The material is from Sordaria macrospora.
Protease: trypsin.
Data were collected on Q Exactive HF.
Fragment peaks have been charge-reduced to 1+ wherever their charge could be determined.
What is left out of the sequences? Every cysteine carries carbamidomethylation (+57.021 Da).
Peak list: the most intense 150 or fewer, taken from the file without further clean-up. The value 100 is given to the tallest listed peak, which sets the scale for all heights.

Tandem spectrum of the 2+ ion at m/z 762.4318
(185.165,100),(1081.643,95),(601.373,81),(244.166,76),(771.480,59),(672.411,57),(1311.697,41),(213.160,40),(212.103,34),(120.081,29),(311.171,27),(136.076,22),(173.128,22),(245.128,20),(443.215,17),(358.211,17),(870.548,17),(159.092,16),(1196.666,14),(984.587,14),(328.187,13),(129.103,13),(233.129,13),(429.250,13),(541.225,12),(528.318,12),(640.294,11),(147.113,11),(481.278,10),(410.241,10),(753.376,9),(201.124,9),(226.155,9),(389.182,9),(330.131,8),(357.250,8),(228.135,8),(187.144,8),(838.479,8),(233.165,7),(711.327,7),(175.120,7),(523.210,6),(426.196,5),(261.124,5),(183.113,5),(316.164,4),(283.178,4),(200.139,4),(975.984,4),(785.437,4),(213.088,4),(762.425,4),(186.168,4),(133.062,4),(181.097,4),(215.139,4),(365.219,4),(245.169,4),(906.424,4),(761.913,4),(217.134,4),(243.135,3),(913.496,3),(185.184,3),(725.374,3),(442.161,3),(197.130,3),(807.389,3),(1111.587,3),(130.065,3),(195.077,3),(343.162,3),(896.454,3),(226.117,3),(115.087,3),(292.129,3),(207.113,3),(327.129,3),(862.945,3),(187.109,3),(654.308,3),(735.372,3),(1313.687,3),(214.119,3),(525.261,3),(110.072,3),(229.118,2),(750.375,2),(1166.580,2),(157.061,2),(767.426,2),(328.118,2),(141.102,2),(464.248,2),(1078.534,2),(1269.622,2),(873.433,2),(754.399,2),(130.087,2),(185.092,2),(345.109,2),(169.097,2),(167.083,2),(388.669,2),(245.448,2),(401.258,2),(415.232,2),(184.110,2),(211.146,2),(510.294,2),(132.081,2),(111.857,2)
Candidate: LVDDPNVVAPFLPK
Conf.: strong, 90%
Modifications: none; Calculated mass: 1522.8395 Da; Precursor mass error: +6.2 ppm; Share of listed intensity explained: 73%; Bonds covered: 11 of 13; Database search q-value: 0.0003; Protein match: Elongation factor 3 (SMACR_03040, A0A8S8ZNZ7); Position in protein: 282-295; Species: Sordaria macrospora; Order not shown by the fragments: L1-V2, P10-F11
Ion assignments:
- 185.17: a2
- 1081.64: y10
- 601.37: y5
- 244.17: y2
- 771.48: y7
- 672.41: y6
- 1311.70: y12
- 213.16: b2
- 212.10: internal-PN
- 120.08: immonium F
- 311.17: internal-PNV
- 245.13: internal-PF
- 443.22: b4
- 358.21: internal-PFL
- 870.55: y8
- 1196.67: y11
- 984.59: y9
- 328.19: b3
- 129.10: y1-H2O
- 429.25: internal-APFL
- 147.11: y1
- 481.28: internal-PNVVA
- 410.24: internal-PNVV
- 753.38: b7
- 226.16: y2-H2O
- 330.13: internal-VDD
- 357.25: y3
- 426.20: internal-DPNV
- 316.16: internal-APF
- 213.09: internal-DP
- 762.43: precursor(2+)
- 186.17: a2+i
- 245.17: y2+i
- 217.13: internal-PF-CO
- 442.16: internal-DDPN
- 327.13: internal-DPN
- 654.31: b6
- 735.37: b7-H2O
- 214.12: internal-NV
- 141.10: internal-AP-CO
- 130.09: y1-NH3
- 185.09: internal-DP-CO
- 169.10: internal-AP
- 415.23: internal-VAPF
- 184.11: internal-PN-CO
- 211.15: internal-LP